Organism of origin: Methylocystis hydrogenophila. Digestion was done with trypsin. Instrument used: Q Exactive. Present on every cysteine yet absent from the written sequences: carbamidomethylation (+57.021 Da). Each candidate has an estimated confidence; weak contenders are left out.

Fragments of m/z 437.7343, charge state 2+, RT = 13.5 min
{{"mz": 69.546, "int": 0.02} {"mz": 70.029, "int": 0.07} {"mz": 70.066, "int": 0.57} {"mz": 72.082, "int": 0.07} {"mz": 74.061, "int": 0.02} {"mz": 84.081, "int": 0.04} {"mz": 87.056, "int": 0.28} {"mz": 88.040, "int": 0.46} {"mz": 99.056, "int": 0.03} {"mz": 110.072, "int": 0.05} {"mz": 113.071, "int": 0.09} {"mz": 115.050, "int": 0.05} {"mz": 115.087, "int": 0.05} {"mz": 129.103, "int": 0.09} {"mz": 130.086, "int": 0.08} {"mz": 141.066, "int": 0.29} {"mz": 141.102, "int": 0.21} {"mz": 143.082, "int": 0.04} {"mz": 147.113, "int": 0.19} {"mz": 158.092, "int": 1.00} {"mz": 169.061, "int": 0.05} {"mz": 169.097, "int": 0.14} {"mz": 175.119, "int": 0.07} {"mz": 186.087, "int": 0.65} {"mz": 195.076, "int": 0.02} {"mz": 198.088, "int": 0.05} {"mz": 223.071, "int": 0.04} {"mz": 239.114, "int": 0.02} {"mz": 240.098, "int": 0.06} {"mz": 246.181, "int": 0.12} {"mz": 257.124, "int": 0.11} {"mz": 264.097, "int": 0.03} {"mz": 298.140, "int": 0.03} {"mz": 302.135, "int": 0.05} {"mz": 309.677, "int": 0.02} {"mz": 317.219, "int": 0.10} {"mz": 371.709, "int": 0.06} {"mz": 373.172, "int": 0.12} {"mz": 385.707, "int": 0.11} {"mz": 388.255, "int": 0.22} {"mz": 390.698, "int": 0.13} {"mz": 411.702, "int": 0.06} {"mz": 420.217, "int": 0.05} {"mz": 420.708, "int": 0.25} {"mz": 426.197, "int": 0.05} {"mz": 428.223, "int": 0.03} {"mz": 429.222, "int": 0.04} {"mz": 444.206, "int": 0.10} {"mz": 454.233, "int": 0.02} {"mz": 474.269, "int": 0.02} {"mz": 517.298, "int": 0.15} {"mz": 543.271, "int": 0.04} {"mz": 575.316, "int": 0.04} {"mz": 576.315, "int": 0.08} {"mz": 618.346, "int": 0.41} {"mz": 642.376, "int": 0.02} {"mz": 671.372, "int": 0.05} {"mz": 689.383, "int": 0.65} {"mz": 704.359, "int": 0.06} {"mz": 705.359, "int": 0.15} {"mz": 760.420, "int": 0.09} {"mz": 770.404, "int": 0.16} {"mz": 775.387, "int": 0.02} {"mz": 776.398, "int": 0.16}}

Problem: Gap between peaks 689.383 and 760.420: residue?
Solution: Measured gap 71.037 versus residue mass 71.037: a match to alanine (A).

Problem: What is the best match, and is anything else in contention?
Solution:
  NAATEAAVK (confidence 99%)

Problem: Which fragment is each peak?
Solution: a2 = 158.092, b2 = 186.087, y7 = 689.383, y6 = 618.346, a1 = 87.056, y4 = 388.255, y1 = 147.113, y5 = 517.298, y2 = 246.181, internal AATE = 373.172, b3 = 257.124, y3 = 317.219, y1-H2O = 129.103, y8 = 760.420, y1-NH3 = 130.086, Imm-V = 72.082, b3-NH3 = 240.098, y8-H2O²⁺ = 371.709, internal AA-CO = 115.087, internal ATE = 302.135, b2-NH3 = 169.061, y7-H2O = 671.372, precursor-NH3²⁺ = 429.222, internal AA = 143.082, Imm-K-NH3 = 84.081, b3-H2O = 239.114, y6²⁺ = 309.677, Imm-T = 74.061

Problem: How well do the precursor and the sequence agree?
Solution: Error -1.8 ppm vs. calculated m/z 437.7351.

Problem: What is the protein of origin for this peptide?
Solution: Serine hydroxymethyltransferase (glyA_2, A0A9W6GTI2, Methylocystis echinoides), residues 403 to 411 (other genes whose proteins hold it: 2).

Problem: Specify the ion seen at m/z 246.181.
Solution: m/z 246.181, ion y2, the last 2 residues (VK), charge 1+.

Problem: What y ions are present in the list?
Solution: y1, y2, y3, y4, y5, y6, y7 and y8.